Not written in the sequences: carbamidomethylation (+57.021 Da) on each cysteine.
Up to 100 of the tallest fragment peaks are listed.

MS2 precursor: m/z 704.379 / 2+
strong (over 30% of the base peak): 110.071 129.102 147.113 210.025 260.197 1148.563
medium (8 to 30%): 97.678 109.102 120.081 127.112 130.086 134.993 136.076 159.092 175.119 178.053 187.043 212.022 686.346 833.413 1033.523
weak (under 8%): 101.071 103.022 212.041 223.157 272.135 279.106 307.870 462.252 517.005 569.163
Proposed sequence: RDTAIEFLSDLK [secure]
Modified residues: none | Molecular formula: C62H102N16O21 | Cleavages seen: 7 of 11 | Order not fixed by the main ion series: R1-D2, T3-E6
Labelled peaks: 129.102 y1-H2O+; 1148.563 b10+; 147.113 y1+; 260.197 y2+; 120.081 Imm-F; 130.086 y1-NH3+; 686.346 b6+; 833.413 b7+; 1033.523 b9+; 272.135 b2+; 462.252 y4+

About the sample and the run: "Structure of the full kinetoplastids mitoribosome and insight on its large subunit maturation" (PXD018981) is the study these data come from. The study covers Leishmania tarentolae and Trypanosoma cruzi cruzi. Cleaved with trypsin. Data were collected with HCD fragmentation on Q Exactive.